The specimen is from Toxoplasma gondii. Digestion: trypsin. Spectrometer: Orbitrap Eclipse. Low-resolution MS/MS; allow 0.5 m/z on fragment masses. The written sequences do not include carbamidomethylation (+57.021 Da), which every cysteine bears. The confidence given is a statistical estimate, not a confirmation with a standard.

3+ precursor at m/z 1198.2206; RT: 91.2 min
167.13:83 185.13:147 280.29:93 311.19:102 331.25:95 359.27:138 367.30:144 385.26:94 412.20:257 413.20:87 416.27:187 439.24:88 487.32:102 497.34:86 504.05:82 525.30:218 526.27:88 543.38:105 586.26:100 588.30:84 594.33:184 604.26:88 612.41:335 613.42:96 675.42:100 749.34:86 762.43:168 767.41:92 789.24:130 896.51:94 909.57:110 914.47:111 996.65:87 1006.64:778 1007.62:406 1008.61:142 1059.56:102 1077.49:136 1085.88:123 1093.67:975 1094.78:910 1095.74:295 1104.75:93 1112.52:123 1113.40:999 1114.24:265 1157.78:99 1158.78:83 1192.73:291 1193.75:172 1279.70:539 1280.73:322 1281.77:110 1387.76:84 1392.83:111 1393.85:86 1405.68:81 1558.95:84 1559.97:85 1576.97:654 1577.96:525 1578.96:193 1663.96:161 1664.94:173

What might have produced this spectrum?
#1 DSDAGSAYM(ox)YQSLPAGGELSPSLSVSPFSSTAGPSR - near certain, 99%

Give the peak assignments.
1093.67: y11
1006.64: y10
1576.97: y16
1279.70: y13
1577.96: y16 13C
1007.62: y10 13C
1280.73: y13 13C
1192.73: y12
416.27: y4
1664.94: y17 13C
1193.75: y12 13C
762.43: y8
1663.96: y17
185.13: b2-H2O
359.27: y3
1077.49: b10
789.24: y16²⁺
1085.88: y23-H2O²⁺
914.47: b9
1392.83: y14
909.57: y9
1059.56: b10-H2O
487.32: y5
586.26: b7-H2O
675.42: y7
1157.78: b23²⁺
896.51: b9-H2O
767.41: b8
604.26: b7
749.34: b8-H2O
1393.85: y14 13C
1559.97: y16-H2O 13C
1558.95: y16-H2O
588.30: y6
1387.76: b13-H2O
504.05: y10²⁺
1405.68: b13

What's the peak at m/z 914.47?
Ion b9 is the peak at m/z 914.47: the first 9 residues (DSDAGSAYM), charge 1+.

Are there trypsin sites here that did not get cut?
Count: 0.

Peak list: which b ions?
b7, b8, b9, b10, b13 and b23.

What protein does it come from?
PH domain-containing protein (TGME49_208340, S8GKP6), residues 334 to 369.